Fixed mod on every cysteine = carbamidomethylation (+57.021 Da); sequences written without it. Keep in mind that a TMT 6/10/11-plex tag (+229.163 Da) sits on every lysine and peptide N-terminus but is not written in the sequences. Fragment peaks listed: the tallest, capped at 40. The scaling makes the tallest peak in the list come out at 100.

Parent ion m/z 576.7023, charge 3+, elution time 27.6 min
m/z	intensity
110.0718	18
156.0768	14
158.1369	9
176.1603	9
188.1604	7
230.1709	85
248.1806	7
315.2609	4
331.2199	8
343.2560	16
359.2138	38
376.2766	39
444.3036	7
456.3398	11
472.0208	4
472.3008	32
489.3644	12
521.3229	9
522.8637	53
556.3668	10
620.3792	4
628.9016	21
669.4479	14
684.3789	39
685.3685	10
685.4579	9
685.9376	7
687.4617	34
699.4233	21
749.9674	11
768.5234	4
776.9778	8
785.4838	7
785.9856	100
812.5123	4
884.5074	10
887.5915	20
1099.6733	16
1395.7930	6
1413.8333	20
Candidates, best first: {"ELPDKPTIK": "near certain, 99%"}
Formula: C71[13C]12H141N14[15N]3O21
Calculated mass: 1727.0802 Da
Share of listed intensity explained: 54%
Cleavages seen: 6 of 8
Source protein: Myosin-binding protein C, fast-type (MYBPC2, Q14324)
Position in protein: 79-87
Measured neutral mass: 1727.085 Da
Marked peaks: 230.1709: whole tag | 522.8637: y5(2+) | 376.2766: y1 | 684.3789: b4 | 359.2138: b1 | 687.4617: y4 | 472.3008: b2 | 628.9016: y7(2+) | 669.4479: y4-H2O | 489.3644: y2 | 556.3668: internal KPT | 521.3229: b5(2+) | 331.2199: a1 | 444.3036: a2 | 620.3792: b7(2+)

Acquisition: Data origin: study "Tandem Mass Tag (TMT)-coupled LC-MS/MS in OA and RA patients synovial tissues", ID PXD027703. The sample was prepared from Homo sapiens. The sample: run type: fraction series; material: synovial tissue; mixed groups: rheumatoid arthritis pools and osteoarthritis pools; extract: high pH reversed-phase peptide fraction. Cleaved with trypsin. Fragmentation was carried out by HCD, with Q Exactive as the instrument.